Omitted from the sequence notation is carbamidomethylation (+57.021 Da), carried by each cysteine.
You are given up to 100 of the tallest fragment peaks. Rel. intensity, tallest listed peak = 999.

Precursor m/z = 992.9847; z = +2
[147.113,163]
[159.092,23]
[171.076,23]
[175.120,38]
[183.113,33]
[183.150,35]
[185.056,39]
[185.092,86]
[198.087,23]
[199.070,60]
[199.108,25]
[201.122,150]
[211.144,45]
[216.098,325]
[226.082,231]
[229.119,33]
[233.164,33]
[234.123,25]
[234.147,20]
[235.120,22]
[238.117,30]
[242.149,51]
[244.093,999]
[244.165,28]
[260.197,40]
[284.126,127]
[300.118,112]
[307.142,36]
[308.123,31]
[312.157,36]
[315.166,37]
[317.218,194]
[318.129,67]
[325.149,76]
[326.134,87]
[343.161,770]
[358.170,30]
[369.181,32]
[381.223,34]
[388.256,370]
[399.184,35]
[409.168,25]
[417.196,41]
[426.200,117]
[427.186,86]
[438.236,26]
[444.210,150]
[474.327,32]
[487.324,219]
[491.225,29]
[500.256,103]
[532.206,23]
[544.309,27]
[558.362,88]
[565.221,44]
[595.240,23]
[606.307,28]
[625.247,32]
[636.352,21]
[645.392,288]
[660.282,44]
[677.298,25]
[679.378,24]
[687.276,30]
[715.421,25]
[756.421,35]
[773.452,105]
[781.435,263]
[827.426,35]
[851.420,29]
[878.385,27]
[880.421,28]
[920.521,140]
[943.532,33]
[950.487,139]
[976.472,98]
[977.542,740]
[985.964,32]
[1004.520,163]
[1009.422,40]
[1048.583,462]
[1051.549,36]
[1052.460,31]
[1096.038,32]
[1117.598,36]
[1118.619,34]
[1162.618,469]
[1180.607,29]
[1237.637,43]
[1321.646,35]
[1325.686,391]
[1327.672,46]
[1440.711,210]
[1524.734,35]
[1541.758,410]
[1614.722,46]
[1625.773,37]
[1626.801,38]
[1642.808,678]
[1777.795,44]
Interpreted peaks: 147.113 -> y1 | 183.113 -> int(VT-H2O) | 201.122 -> int(VT) | 216.098 -> a2 | 226.082 -> b2-H2O | 229.119 -> int(EV) | 242.149 -> int(AVA) | 244.093 -> b2 | 260.197 -> y2 | 300.118 -> int(TTD-H2O) | 315.166 -> a3 | 317.218 -> y3 | 318.129 -> int(TTD) | 325.149 -> b3-H2O | 326.134 -> b3-NH3 | 343.161 -> b3 | 388.256 -> y4 | 417.196 -> int(VTTD) | 426.200 -> b4-H2O | 427.186 -> b4-NH3 | 444.210 -> b4 | 487.324 -> y5 | 558.362 -> y6 | 645.392 -> y7 | 660.282 -> b6 | 756.421 -> y8-NH3 | 773.452 -> y8 | 920.521 -> y9 | 977.542 -> y10 | 1048.583 -> y11 | 1162.618 -> y12 | 1325.686 -> y13 | 1440.711 -> y14 | 1524.734 -> y15-NH3 | 1541.758 -> y15 | 1625.773 -> y16-NH3 | 1642.808 -> y16
Sequence: NEVTTDYNAGFQSAVAGLK
Match probability: 0.99
Elemental formula: C86H133N23O31
Mass error: +0.5 ppm
Explained intensity: 75%
Backbone bonds with an ion: 17 of 18
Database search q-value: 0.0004
Neutral mass: 1983.955 Da

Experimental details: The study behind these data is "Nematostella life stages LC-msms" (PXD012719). Sample source (organism): Nematostella vectensis. Digestion of the proteins employed trypsin. Which instrument? Q Exactive. Multiply charged fragments may be listed at their singly charged m/z, since the data were charge-deconvoluted.